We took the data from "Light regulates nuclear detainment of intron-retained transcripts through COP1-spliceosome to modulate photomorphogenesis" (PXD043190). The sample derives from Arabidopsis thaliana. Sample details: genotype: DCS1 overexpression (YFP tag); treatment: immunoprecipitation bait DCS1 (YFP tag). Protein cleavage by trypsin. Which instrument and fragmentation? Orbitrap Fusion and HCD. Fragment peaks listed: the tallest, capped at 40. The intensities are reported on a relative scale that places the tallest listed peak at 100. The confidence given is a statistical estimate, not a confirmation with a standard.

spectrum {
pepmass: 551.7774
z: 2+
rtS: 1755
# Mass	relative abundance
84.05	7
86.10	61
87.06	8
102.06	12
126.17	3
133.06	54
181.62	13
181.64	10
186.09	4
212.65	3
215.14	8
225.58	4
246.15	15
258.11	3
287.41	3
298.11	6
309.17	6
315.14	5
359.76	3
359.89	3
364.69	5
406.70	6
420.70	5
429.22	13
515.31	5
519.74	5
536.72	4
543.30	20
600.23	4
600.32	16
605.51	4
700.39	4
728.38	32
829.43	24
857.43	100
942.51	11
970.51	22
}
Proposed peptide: GRDTLGQEIN - 0.99
Modified residues: none
Calculated mass: 1101.5415 Da
Error: -1.1 ppm
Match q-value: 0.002
Organism: Arabidopsis thaliana
Precursor neutral mass: 1101.540 Da
Fragment assignments: {"y1": 133.06, "y2": 246.15, "b5": 543.30, "b6": 600.32, "b7": 728.38, "b7++": 364.69, "b8": 857.43, "b8++": 429.22, "b9": 970.51, "b8-NH3++": 420.70, "a8": 829.43, "a9": 942.51, "int GQ": 186.09, "int TL": 215.14, "int QE": 258.11, "int GQE": 315.14, "imm(E-H2O)": 84.05, "imm(L/I)": 86.10, "imm(N)": 87.06, "imm(E)": 102.06}